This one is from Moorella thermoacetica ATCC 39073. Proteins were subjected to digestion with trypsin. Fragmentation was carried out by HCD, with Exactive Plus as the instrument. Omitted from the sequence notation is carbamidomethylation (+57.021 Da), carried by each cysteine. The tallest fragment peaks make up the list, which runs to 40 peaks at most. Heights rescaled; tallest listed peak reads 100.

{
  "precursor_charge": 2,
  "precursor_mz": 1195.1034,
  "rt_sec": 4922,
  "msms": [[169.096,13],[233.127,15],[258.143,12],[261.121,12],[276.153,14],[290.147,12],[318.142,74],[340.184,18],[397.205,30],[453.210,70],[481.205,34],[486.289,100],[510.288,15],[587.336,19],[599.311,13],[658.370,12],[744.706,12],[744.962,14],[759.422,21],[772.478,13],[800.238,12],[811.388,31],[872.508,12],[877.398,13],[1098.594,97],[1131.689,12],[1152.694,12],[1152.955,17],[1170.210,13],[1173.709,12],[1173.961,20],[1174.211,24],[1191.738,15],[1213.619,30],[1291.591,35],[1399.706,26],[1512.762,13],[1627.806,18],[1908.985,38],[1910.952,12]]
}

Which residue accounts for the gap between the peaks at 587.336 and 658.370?
A gap of 71.034 fits alanine (A), residue mass 71.037.

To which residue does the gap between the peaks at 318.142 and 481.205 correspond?
It works out to 163.063, which fits tyrosine (Y) (residue mass 163.063).

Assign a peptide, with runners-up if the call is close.
YPGYPALDLWDPEITATPLEK
Probability: 99%

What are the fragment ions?
int PA	169.096
a2	233.127
y2-H2O	258.143
b2	261.121
y2	276.153
a3	290.147
b3	318.142
int PEI	340.184
int PALD	397.205
a4	453.210
b4	481.205
y4	486.289
int PALDL	510.288
y5	587.336
int PGYPAL	599.311
y6	658.370
y7	759.422
y8	872.508
b8	877.398
y10	1098.594
y11	1213.619
b11	1291.591
y12	1399.706
y14	1627.806
y17	1908.985

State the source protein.
Peptidase U62, modulator of DNA gyrase (Moth_1541, Q2RI89), residues 107 to 127 (not unique: other genes encoding it, 1).

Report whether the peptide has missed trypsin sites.
No missed cleavages.

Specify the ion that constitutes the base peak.
m/z 486.289 corresponds to y4, i.e. the last 4 residues (PLEK), charge 1+.

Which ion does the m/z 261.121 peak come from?
It is b2 at m/z 261.121: the first 2 residues (YP), charge 1+.